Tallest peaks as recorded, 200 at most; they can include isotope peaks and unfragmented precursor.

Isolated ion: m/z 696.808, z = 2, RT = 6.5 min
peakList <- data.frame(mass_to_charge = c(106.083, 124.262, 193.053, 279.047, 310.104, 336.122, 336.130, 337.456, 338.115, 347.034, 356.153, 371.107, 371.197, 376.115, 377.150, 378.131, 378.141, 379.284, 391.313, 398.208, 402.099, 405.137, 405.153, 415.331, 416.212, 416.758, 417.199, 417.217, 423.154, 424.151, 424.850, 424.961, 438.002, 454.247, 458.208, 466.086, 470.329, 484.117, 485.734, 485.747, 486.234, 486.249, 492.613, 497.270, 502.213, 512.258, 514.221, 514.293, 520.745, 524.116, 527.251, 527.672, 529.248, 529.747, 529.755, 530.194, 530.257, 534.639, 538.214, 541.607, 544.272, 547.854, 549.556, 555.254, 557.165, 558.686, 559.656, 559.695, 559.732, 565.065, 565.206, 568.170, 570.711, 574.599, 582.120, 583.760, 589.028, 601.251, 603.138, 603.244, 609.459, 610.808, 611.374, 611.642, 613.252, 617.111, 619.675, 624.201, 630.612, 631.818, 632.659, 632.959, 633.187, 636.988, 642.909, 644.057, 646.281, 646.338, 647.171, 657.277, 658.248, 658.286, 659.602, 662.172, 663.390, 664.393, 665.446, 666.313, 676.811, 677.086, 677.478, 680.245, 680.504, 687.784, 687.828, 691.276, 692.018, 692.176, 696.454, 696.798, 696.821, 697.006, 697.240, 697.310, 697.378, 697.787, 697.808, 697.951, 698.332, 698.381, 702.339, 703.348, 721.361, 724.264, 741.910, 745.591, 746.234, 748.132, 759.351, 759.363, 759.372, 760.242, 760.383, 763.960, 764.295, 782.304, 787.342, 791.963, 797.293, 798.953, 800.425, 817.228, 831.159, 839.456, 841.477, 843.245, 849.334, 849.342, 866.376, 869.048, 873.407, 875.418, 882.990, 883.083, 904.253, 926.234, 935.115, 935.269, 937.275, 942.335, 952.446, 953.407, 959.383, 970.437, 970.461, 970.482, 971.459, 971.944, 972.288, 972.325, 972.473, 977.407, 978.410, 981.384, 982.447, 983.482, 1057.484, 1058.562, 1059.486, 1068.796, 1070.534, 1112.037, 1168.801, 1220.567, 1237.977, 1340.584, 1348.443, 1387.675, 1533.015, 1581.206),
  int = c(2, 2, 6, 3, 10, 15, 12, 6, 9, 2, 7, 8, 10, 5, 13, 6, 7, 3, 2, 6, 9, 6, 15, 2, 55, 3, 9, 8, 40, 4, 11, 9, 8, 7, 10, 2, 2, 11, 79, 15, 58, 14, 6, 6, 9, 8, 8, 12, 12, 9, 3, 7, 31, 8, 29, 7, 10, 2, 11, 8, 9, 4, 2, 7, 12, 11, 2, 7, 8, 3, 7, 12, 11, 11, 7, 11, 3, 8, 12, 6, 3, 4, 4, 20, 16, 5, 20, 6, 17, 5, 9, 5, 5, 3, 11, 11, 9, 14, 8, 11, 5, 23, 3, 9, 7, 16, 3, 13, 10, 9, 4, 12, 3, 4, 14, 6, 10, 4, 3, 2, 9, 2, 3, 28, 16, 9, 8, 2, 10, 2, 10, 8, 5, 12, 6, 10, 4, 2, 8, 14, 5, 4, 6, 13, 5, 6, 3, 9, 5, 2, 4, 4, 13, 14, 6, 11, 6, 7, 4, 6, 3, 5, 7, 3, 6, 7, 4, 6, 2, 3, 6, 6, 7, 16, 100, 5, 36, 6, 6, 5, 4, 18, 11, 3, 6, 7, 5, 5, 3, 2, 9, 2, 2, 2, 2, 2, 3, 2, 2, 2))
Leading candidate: GDYSPNGSAQPGDK (0.90)
Mods: none | Chemical formula: C57H85N17O24 | Share of listed intensity explained: 33% | Bond coverage: 8 of 13 | Protein match: 2-oxoadipate dehydrogenase complex component E1 (Dhtkd1, A2ATU0) | Measured neutral mass: 1391.601 Da | Residues the ladder does not order: G1-D2, S8-A9, P11-K14
Ion assignments: 336.122 -> b3 | 398.208 -> y4-18 | 405.137 -> b4-18 | 416.212 -> y4 | 417.217 -> y4 M+1 | 423.154 -> b4 | 485.734 -> y10^2 | 486.234 -> y10^2 M+1 | 520.745 -> y11-17^2 | 527.251 -> y5-17 | 529.248 -> y11^2 | 529.747 -> y11^2 M+1 | 529.755 -> y11^2 M+1 | 530.257 -> y11^2 M+2 | 544.272 -> y5 | 555.254 -> internal-PNGSAQ | 691.276 -> b7 | 702.339 -> y7 | 703.348 -> y7 M+1 | 759.363 -> y8 | 849.342 -> b9 | 873.407 -> y9 | 952.446 -> y10-18 | 959.383 -> b10-18 | 970.461 -> y10 | 971.459 -> y10 M+1 | 977.407 -> b10 | 978.410 -> b10 M+1 | 1057.484 -> y11 | 1220.567 -> y12

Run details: The sample is from Mus musculus. Experimental condition: material: liver; extract: endogenous peptide extract. Protease: none. Mass spectrometer: timsTOF HT.